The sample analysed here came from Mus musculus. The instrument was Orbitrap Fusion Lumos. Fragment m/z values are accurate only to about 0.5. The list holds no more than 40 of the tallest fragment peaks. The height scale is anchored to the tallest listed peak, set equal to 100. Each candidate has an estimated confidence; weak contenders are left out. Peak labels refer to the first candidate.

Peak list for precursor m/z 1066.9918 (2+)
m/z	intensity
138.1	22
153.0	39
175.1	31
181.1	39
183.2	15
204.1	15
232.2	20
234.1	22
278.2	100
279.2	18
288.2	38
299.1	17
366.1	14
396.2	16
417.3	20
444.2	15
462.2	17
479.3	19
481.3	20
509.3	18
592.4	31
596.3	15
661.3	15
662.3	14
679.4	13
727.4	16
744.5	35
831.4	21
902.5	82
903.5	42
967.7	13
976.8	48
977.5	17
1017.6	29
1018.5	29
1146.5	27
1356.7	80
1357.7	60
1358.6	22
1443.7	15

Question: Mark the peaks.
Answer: y1+ +R at 175.1; y2+ +L at 288.2; y3+ +E at 417.3; y6+ +PTE at 744.5; y7+ +S at 831.4; y8+ +A at 902.5; y9+ +D at 1017.6; y9++ at 509.3; y10+ +E at 1146.5; y12+ +PI at 1356.7; y13+ +S at 1443.7; y18++ at 976.8; y6-NH3+ at 727.4; y18-H2O++ at 967.7; b2-H3PO4+ at 181.1; b3-H3PO4+ at 278.2; b5-H3PO4+ at 479.3; b6-H3PO4+ at 592.4; b7-H3PO4+ at 679.4; y8+ isotope at 903.5; y12+ isotope at 1357.7

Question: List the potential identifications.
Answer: T(ph)PPSNLSPIEDASPTEELR
Chance of being right: 85%
Runners-up: TPPS(ph)NLSPIEDASPTEELR, probability 5%

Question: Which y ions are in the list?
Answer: y1, y2, y3, y6, y7, y8, y9, y10, y12, y13 and y18.

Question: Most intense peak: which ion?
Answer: m/z 278.2 is assigned as b3-H3PO4+, that is, the first 3 residues (TPP), charge 1+ after loss of phosphoric acid.

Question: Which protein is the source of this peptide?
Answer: Protein bassoon (Bsn, O88737), residues 1102 to 1120 (shared; other genes: 1).

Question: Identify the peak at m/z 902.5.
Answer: The peak at m/z 902.5 is y8+: the last 8 residues (ASPTEELR), charge 1+.